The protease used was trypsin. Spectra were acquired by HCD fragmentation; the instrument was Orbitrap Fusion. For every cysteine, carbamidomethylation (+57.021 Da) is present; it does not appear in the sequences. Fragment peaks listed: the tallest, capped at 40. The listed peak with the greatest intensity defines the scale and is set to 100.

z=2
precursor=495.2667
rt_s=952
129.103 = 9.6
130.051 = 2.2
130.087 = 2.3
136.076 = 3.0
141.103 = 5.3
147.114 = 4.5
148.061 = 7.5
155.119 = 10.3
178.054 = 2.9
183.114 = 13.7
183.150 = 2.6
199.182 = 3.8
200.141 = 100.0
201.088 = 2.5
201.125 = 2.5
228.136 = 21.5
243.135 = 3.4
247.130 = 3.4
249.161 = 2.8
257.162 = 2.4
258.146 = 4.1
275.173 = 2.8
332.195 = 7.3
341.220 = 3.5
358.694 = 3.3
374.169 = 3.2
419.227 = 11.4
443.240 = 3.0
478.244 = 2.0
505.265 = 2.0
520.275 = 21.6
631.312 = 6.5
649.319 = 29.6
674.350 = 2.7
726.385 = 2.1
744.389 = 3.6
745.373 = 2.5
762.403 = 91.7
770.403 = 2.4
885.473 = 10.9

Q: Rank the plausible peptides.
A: NILETSGQK [0.99]

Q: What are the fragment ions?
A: a2 200.141 | y7 762.403 | y6 649.319 | y5 520.275 | b2 228.136 | y4 419.227 | y1-H2O 129.103 | y3 332.195 | y6-H2O 631.312 | y1 147.114 | y2-NH3 258.146 | y7-H2O 744.389 | b3 341.220 | int LE 243.135 | int TSGQ 374.169 | y2 275.173 | y7-NH3 745.373 | y2-H2O 257.162 | y1-NH3 130.087

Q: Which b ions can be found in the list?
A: b2 and b3.